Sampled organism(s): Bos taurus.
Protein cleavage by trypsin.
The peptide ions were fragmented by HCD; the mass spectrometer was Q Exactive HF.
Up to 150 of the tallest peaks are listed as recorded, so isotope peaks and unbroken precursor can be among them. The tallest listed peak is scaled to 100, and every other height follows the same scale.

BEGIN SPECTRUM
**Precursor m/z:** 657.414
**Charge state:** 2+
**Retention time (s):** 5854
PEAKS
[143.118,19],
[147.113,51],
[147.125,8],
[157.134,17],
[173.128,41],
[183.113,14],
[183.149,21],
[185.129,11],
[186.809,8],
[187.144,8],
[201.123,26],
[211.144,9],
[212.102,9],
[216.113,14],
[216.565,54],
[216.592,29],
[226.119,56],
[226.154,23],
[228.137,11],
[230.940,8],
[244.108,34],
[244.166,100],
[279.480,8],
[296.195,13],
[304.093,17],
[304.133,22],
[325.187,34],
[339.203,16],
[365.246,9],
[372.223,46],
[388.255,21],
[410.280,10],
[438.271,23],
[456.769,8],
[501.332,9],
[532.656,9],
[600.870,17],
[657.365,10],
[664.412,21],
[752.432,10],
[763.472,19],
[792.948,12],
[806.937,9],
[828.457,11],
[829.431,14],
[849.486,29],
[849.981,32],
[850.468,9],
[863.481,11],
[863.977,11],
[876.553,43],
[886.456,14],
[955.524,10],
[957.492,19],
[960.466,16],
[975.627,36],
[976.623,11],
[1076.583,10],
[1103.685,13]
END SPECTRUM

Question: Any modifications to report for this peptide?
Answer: No, none.

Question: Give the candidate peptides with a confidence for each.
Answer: LPQVLVYLGALK, probability 99%

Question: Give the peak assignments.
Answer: 147.113 = y(1); 388.255 = y(4); 501.332 = y(5); 664.412 = y(6); 763.472 = y(7); 876.553 = y(8); 975.627 = y(9); 1103.685 = y(10); 600.870 = y(11)(2+); 211.144 = b(2); 339.203 = b(3); 438.271 = b(4); 183.149 = a(2); 325.187 = int(PQV); 976.623 = y(9) isotope

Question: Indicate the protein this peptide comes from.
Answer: Queuosine 5'-phosphate N-glycosylase/hydrolase (QNG1, Q1JP73), residues 242 to 253.